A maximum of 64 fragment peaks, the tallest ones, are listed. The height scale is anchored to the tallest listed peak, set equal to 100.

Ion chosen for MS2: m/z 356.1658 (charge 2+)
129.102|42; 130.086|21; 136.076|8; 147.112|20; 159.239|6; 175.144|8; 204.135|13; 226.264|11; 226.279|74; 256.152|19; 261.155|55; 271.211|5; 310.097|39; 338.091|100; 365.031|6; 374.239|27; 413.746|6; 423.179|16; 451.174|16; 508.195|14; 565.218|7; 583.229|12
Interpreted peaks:
- y1, 147.112
- y2, 204.135
- y3, 261.155
- y4, 374.239
- y5 2+, 256.152
- b3, 338.091
- b4, 451.174
- b5, 508.195
- b6, 565.218
- y1-H2O, 129.102
- y1-NH3, 130.086
- a3, 310.097
- a4, 423.179
Peptide: C(+39.99)GHLGGK (0.75)
Precursor neutral mass: 710.317 Da

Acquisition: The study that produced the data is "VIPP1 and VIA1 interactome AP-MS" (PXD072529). The study covers Synechocystis sp. PCC 6803 and Chlamydomonas reinhardtii. Enzyme used for proteolysis: trypsin. These are HCD spectra.